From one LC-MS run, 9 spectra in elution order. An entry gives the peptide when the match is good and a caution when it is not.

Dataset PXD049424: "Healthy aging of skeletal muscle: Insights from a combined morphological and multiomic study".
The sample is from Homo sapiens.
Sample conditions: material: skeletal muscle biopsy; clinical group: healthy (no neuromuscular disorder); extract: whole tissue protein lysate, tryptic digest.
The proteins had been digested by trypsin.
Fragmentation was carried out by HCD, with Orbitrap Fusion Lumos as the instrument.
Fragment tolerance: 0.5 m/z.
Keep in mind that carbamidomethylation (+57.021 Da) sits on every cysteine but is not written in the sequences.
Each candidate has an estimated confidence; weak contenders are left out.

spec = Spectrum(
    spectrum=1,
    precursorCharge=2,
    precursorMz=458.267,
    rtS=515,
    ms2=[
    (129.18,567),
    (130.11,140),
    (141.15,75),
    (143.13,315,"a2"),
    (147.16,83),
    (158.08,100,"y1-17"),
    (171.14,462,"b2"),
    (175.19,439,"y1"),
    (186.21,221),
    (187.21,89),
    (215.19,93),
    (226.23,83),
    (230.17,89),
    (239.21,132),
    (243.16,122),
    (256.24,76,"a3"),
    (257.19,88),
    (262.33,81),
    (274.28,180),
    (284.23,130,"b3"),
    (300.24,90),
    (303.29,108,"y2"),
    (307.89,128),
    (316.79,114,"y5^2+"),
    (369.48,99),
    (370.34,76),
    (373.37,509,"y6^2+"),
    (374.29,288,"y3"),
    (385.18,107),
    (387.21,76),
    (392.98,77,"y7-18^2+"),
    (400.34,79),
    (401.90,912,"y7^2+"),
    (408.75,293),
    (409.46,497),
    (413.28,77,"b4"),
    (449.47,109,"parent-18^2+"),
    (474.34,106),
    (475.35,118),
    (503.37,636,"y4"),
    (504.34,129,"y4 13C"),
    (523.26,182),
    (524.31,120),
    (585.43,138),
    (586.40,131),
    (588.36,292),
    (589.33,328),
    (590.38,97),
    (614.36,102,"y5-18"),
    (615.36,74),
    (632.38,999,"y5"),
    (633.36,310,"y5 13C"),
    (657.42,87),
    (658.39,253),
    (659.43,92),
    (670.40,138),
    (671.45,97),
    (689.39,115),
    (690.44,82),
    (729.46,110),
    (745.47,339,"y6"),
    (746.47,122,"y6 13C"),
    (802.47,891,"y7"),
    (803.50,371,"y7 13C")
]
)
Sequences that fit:
1) LGLEEAKR 99%
Modifications: none; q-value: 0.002; Organism: Homo sapiens; Measured neutral mass: 914.519 Da

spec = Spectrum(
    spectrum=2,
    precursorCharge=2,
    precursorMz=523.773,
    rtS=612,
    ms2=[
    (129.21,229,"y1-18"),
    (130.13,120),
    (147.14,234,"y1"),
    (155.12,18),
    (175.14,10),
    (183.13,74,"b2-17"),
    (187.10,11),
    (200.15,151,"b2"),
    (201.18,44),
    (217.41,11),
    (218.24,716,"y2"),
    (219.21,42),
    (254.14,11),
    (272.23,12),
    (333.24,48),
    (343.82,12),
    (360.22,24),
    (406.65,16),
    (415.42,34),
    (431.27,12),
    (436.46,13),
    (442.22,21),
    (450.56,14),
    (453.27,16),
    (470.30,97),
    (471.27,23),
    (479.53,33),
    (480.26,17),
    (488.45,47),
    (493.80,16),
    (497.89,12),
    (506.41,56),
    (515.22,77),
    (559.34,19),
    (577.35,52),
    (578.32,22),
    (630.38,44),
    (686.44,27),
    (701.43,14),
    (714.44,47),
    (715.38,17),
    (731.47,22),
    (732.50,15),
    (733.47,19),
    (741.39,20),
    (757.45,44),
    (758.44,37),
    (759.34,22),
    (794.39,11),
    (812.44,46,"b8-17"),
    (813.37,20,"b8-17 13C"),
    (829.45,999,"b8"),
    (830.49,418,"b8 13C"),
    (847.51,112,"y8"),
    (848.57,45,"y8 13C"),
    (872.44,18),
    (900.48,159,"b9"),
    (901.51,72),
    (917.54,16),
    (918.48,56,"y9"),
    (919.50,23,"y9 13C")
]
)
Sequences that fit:
1) KAAM[Oxidation]AEPNAK 25%
2) ESDRREVR 10%
3) QAMQEQLAK 10%
Measured neutral mass: 1045.531 Da

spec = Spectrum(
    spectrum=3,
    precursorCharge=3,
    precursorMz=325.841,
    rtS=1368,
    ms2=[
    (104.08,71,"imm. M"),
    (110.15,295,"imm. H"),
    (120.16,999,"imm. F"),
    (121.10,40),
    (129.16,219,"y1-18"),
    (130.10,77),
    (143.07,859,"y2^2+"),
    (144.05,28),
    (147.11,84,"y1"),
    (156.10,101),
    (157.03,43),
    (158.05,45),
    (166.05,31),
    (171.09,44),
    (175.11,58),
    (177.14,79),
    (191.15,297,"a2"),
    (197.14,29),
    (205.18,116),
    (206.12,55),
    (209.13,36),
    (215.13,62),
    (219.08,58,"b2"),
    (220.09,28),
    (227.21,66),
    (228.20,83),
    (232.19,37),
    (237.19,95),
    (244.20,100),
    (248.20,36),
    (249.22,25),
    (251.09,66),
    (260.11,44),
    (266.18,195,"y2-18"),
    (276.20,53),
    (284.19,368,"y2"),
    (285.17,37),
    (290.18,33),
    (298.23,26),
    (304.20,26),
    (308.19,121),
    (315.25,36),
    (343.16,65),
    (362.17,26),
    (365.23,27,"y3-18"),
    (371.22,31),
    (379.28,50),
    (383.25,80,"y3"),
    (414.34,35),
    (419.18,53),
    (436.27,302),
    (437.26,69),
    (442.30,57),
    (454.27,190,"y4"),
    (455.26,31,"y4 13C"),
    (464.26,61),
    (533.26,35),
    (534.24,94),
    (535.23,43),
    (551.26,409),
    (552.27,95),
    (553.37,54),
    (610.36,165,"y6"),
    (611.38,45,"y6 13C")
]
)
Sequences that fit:
1) SMFGVAVHK 99%
Modifications: none; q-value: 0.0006; Organism: Homo sapiens; Measured neutral mass: 974.501 Da

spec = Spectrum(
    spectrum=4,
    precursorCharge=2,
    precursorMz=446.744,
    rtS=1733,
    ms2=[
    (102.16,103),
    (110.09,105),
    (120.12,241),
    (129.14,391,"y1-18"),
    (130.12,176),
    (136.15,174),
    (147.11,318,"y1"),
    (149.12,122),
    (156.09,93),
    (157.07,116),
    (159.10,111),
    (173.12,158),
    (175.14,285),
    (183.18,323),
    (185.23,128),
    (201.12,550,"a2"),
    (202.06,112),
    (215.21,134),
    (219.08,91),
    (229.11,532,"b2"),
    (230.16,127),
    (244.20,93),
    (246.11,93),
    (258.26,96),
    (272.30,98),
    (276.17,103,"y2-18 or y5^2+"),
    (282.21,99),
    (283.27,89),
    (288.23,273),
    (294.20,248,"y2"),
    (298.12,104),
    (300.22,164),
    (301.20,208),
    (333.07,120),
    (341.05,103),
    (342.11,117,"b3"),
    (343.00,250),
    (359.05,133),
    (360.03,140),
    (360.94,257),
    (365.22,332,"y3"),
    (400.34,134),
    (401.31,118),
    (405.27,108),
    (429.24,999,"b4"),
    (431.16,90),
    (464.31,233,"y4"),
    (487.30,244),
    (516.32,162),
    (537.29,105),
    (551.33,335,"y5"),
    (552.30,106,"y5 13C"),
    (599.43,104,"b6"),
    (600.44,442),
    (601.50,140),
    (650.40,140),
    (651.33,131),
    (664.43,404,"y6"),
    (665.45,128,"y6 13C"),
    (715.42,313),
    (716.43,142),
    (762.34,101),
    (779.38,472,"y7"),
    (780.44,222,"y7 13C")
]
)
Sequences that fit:
1) IDLSVAM[Oxidation]K 99%
Modifications: oxidation on M7; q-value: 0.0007; Organism: Homo sapiens; Measured neutral mass: 891.473 Da

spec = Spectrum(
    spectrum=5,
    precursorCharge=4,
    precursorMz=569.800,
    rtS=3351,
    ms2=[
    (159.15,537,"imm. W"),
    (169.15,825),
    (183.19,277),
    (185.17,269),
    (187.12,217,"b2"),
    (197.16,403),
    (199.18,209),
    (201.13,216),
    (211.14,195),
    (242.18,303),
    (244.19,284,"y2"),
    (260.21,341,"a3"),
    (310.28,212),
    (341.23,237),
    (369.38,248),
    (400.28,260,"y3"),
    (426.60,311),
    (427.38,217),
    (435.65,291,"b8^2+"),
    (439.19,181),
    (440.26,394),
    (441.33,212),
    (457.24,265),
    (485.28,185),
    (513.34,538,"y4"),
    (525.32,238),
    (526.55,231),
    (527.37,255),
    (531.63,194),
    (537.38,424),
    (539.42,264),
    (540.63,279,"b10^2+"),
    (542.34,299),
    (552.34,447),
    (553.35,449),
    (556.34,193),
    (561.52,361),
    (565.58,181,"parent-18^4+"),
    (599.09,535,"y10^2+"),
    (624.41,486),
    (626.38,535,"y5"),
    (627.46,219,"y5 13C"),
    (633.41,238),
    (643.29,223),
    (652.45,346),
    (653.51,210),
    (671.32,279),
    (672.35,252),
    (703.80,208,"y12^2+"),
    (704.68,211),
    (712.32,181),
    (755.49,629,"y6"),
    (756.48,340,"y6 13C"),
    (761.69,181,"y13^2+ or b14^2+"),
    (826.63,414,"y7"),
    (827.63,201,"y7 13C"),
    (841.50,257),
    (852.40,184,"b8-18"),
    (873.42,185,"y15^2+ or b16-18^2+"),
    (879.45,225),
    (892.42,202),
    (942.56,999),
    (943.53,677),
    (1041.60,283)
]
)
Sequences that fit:
1) EGTKDSHDPLPSWAELLRPK 99%
Modifications: none; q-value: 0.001; Organism: Homo sapiens; Measured neutral mass: 2275.171 Da

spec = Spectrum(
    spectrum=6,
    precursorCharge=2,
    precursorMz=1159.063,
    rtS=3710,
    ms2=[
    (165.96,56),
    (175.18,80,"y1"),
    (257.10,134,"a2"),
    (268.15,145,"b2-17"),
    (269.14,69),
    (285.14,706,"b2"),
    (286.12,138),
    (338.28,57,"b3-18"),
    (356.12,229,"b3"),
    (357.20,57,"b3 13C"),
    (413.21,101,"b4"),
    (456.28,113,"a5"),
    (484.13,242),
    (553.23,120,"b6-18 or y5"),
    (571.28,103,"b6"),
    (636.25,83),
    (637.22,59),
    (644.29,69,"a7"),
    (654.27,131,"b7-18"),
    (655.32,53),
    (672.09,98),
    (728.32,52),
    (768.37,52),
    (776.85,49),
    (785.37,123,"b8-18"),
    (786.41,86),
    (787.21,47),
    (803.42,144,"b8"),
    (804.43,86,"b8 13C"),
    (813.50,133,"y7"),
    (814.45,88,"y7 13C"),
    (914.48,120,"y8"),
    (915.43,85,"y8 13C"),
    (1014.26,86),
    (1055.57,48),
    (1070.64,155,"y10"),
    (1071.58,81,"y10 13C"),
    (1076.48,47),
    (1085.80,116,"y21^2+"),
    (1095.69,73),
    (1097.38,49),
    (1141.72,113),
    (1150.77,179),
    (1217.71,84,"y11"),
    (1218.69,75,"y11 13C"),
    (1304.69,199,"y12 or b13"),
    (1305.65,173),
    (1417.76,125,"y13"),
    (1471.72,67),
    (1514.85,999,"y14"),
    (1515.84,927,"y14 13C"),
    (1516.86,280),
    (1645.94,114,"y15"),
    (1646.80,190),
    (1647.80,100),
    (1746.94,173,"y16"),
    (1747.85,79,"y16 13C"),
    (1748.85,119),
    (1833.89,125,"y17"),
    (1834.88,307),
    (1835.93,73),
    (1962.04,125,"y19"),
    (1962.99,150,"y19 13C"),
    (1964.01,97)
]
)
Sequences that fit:
1) FHAGASTMPLSFGVTPYGYASR 99%
Modifications: none; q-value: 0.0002; Organism: Homo sapiens; Measured neutral mass: 2316.111 Da

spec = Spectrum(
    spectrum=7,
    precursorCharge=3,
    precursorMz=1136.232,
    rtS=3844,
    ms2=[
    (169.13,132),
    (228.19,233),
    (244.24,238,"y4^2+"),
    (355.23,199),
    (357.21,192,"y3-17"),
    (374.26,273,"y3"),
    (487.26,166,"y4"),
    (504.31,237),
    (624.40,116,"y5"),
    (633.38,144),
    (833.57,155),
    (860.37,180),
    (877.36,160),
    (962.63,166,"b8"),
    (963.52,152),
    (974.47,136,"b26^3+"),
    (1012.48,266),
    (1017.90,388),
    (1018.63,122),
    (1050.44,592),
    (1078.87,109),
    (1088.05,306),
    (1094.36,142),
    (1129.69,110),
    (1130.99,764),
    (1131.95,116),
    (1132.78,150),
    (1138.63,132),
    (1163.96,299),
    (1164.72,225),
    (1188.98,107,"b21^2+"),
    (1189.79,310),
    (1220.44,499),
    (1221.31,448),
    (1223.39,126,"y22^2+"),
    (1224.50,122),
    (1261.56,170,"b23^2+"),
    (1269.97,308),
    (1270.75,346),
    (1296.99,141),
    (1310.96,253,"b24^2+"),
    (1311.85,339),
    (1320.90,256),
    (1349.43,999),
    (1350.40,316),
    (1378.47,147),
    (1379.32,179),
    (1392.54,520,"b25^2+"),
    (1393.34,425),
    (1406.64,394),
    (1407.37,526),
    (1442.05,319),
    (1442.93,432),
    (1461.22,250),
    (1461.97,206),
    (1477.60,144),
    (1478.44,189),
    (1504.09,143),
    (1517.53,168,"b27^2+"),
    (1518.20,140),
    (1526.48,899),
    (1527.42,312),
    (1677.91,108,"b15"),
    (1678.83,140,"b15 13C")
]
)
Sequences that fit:
1) IRTESYPDSSTLVIDIAERDDSGVYHINLK 90%
Modifications: none; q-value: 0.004; Organism: Homo sapiens; Measured neutral mass: 3405.674 Da

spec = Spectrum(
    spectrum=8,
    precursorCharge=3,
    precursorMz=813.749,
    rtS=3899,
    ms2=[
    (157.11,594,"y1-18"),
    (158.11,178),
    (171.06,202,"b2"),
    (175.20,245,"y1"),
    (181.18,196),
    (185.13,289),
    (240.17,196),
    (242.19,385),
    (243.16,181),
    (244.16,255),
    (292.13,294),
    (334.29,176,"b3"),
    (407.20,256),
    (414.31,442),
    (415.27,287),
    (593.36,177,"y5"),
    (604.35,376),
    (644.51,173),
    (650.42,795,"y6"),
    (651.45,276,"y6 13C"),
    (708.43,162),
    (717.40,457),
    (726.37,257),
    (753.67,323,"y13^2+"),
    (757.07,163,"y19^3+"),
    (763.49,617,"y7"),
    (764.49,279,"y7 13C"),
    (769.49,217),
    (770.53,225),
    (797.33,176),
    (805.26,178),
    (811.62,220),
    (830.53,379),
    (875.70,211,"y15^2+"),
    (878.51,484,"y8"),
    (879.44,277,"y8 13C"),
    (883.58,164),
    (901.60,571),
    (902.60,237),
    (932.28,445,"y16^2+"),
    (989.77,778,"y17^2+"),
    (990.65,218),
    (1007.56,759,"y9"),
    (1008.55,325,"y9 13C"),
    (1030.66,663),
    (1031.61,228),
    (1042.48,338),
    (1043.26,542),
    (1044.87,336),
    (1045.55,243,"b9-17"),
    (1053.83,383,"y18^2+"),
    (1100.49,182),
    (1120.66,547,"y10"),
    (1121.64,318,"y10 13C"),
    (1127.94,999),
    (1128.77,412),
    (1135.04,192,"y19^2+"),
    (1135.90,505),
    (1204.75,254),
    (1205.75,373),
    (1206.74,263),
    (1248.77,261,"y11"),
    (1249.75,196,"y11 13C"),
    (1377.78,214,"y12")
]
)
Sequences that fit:
1) GLYQDLEDKEKLEDLGAALYR 99%
Modifications: none; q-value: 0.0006; Organism: Homo sapiens; Measured neutral mass: 2438.225 Da

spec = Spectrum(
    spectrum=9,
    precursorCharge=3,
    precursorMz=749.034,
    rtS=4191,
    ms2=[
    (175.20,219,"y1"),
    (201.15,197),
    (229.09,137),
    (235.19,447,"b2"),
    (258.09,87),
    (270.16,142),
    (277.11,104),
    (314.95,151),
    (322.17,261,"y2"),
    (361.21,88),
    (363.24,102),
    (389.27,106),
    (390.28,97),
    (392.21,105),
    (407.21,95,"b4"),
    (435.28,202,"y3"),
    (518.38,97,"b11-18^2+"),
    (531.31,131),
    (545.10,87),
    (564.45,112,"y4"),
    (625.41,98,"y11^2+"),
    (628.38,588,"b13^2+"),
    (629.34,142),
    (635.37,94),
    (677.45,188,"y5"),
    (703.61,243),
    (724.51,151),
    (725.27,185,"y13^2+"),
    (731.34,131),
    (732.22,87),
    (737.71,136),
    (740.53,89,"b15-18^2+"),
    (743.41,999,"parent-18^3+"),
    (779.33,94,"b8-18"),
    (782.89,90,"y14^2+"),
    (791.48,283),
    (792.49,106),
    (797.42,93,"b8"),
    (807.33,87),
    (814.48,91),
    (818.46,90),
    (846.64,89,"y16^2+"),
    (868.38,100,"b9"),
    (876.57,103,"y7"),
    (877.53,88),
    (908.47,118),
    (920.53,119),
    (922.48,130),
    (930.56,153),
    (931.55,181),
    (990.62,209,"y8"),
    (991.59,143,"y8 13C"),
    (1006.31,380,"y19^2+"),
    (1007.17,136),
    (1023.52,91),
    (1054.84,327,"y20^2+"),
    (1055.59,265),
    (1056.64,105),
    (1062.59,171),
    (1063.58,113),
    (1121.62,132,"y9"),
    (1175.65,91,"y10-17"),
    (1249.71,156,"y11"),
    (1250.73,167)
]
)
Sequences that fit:
1) HPGDFGADAQGAMNKALELFR 99%
Modifications: none; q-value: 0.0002; Organism: Homo sapiens; Measured neutral mass: 2244.080 Da